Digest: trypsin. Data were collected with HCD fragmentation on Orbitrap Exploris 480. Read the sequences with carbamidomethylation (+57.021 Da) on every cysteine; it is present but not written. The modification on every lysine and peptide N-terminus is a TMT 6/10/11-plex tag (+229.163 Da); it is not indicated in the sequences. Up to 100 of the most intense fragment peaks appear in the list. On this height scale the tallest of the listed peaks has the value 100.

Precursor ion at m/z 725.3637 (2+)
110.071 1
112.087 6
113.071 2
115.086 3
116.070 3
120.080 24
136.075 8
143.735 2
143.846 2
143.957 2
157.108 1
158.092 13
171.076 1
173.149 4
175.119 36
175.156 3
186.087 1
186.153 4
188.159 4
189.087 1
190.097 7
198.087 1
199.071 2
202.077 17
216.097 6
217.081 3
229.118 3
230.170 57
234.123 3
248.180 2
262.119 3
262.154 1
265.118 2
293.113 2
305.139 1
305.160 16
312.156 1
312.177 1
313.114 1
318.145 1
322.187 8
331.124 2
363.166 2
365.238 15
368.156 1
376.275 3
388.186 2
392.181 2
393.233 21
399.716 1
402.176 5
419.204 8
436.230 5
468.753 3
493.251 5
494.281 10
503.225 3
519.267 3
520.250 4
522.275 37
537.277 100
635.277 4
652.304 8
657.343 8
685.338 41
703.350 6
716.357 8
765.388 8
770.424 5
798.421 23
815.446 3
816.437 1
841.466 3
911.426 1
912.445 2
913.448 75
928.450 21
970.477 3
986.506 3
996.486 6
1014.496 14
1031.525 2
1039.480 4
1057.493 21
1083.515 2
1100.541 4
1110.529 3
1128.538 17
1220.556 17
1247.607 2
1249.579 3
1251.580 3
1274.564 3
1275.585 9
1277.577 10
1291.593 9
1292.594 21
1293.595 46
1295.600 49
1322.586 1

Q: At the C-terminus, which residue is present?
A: The residue is arginine (R).

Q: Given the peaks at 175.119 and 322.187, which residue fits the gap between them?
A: Taking the difference yields 147.068, in agreement with phenylalanine (F), residue mass 147.068.

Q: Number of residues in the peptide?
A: Residue count: 9.

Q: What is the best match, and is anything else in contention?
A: YEYLDTNFR (firm)

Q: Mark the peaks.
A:
mz,ion
112.09,immonium R-NH3
120.08,immonium F
136.08,immonium Y
157.11,y1-H2O
158.09,y1-NH3
175.12,y1
189.09,internal DT-CO
198.09,internal TN-H2O
199.07,internal DT-H2O
216.10,internal TN
217.08,internal DT
229.12,internal LD
230.17,intact tag
234.12,internal NF-CO
262.12,internal NF
265.12,internal EY-CO
293.11,internal EY
305.16,y2-NH3
313.11,internal DTN-H2O
318.15,y5-NH3^2+
322.19,y2
331.12,internal DTN
363.17,internal TNF
365.24,a1
392.18,internal YLD
393.23,b1
419.20,y3-NH3
436.23,y3
494.28,a2
519.27,y4-H2O
520.25,y4-NH3
522.28,b2
537.28,y4
635.28,y5-NH3
652.30,y5
657.34,a3
685.34,b3
716.36,p-H2O^2+
765.39,y6
770.42,a4
798.42,b4
911.43,y7-NH3
913.45,b5
928.45,y7
986.51,a6
996.49,b6-H2O
1014.50,b6
1039.48,y8-H2O
1057.49,y8
1100.54,a7
1110.53,b7-H2O
1128.54,b7